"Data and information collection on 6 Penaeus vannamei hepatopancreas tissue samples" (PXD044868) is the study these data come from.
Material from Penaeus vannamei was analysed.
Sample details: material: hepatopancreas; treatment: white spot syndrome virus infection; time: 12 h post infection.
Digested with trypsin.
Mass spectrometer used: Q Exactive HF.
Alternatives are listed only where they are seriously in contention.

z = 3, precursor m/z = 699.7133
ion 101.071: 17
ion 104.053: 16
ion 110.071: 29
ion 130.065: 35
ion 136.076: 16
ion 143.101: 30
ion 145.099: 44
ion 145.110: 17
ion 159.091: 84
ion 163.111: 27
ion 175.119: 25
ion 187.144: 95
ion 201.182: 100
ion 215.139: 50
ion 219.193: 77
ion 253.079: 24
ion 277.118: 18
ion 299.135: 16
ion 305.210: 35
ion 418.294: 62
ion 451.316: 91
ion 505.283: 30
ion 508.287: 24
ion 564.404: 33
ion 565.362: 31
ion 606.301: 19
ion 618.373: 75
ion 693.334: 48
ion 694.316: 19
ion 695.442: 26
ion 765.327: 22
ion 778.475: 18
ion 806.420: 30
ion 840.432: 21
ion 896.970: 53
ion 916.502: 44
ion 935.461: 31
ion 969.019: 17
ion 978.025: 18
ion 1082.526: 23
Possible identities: no reliable match